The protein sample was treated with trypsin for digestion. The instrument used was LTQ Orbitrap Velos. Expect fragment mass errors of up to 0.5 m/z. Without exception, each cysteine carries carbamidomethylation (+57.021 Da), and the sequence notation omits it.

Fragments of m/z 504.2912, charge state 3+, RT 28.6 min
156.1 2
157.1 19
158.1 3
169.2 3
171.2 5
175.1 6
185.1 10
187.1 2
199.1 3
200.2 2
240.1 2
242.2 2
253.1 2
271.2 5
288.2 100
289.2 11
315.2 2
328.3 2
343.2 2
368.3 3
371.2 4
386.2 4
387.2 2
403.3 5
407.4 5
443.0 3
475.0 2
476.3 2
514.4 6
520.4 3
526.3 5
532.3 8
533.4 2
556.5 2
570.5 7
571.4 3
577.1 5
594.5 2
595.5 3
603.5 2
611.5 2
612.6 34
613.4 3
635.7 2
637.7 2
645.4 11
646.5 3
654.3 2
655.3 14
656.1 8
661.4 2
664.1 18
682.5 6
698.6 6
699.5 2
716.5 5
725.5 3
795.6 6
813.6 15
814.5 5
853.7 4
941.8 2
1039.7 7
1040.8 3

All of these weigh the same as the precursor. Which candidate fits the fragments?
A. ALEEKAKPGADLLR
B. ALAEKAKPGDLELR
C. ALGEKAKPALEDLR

C; ALGEKAKPALEDLR.

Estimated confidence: 0.99
Ions assigned: 288.2 = y2; 403.3 = y3; 532.3 = y4; 645.4 = y5; 716.5 = y6; 813.6 = y7; 407.4 = y7(2+); 664.1 = y12(2+); 185.1 = b2; 242.2 = b3; 371.2 = b4; 570.5 = b6; 795.6 = b8; 612.6 = b12(2+); 271.2 = y2-NH3; 514.4 = y4-H2O; 157.1 = a2 or y1-H2O; 655.3 = y12-H2O(2+) or y12-NH3(2+); 533.4 = y4 13C; 571.4 = b6 13C; 646.5 = y5 13C; 814.5 = y7 13C